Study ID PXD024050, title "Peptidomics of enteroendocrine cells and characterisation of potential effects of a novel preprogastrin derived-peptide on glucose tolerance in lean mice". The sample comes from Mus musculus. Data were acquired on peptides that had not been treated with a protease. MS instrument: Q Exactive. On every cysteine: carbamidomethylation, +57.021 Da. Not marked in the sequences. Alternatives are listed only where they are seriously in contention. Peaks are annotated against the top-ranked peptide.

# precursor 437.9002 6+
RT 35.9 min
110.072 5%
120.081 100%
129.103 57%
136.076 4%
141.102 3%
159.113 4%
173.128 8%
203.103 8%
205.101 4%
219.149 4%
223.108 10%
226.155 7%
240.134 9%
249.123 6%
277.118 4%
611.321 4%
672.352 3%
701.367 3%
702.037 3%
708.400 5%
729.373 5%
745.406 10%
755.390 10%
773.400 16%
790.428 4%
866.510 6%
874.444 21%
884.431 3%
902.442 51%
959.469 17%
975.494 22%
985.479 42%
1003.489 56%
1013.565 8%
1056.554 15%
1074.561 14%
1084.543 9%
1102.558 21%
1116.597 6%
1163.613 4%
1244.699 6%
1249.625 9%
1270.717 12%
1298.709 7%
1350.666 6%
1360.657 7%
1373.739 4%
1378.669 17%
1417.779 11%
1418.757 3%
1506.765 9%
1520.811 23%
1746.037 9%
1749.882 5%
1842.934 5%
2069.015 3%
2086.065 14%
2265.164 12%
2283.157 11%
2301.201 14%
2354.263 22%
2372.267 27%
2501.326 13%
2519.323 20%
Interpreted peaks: 223.11 y2, 1116.60 y11, 1244.70 y12, 1373.74 y13, 1520.81 y14, 2265.16 y21, 672.35 b6, 773.40 b7, 902.44 b8, 1003.49 b9, 1102.56 b10, 1249.63 b11, 1378.67 b12, 1506.77 b13, 2086.07 b19, 2301.20 b21, 755.39 b7-H2O, 884.43 b8-H2O, 985.48 b9-H2O, 1084.54 b10-H2O, 1360.66 b12-H2O, 1842.93 b16-H2O, 745.41 a7, 874.44 a8, 975.49 a9, 1074.56 a10, 1350.67 a12, 226.16 internal KP, 249.12 internal FE-CO, 277.12 internal FE, 120.08 F immonium
First choice: SRNRTGTETVFEKPKEGPAKSVFG - 99%
PTMs: none
Calculated mass: 2621.3562 Da
Precursor mass error: +0.5 ppm
Share of listed intensity explained: 62%
Cleavages seen: 12 of 23
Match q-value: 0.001
Source protein: Musculoskeletal embryonic nuclear protein 1 (Mustn1, Q99JI1)
Taxon: Mus musculus
Observed mass: 2621.358 Da
Order taken from the database: S1-N3, R4-G6, P14-A19, K20-S21, F23-G24